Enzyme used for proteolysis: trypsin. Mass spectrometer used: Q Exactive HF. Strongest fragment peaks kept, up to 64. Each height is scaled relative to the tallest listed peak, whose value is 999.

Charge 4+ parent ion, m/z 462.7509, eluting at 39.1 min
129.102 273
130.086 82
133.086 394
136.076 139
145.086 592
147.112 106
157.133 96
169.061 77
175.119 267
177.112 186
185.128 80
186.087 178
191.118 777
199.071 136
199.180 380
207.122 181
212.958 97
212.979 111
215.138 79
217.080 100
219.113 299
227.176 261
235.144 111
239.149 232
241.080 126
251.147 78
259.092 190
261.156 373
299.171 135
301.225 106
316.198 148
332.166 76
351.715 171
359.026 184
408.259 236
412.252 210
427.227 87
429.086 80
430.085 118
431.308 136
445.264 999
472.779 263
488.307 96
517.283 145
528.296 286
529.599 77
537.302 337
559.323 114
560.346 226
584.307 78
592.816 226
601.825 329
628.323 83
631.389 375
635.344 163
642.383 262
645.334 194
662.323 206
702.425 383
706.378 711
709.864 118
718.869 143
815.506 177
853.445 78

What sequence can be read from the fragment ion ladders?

Precursor record: m/z 462.7509 | charge 4+ | neutral mass 1846.974 Da.

y series, read from the C-terminus, beginning at water plus a proton (19.018):
y1 175.119: +156.101 = R
y3 431.308: +256.189 = perhaps K + K
y4 560.346: +129.038 = E
y5 631.389: +71.043 = A
y6 702.425: +71.036 = A
y7 815.506: +113.081 = L/I
From the final y ion to the whole peptide (MH+): 1032.48 = a gap, left open

b series, N-terminal end first, starting from the mass of a proton (1.007):
b2 227.176: +226.169 = perhaps L/I + L/I
b4 412.252: +185.076 = tentatively A + N, or G + Q, order unknown
b5 559.323: +147.071 = F

Across the two ladders, b 559.323 to the complement of y 815.506: 474.16 = a gap, left open

From these steps alone: (226.169 Da)(185.076 Da)F(474.16 Da)LAAE(256.189 Da)R. L = Leu or Ile.

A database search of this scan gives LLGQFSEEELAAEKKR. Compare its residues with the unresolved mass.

- LL: calculated 226.168, observed 226.169
- GQ: calculated 185.080, observed 185.076
- SEEE: calculated 474.160, observed 474.16
- KK: calculated 256.190, observed 256.189
The peptide's calculated mass is 1846.979 Da.

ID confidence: 0.99
Peak labels:
  175.119 y1
  199.180 a2
  227.176 b2
  299.171 LGQ internal
  316.198 y5²⁺
  351.715 y6²⁺
  408.259 y7²⁺
  412.252 b4
  431.308 y3
  472.779 y8²⁺
  528.296 y9-H2O²⁺
  537.302 y9²⁺
  559.323 b5
  560.346 y4
  592.816 y10-H2O²⁺
  601.825 y10²⁺
  631.389 y5
  645.334 y11²⁺
  702.425 y6
  709.864 y12-H2O²⁺
  718.869 y12²⁺
  815.506 y7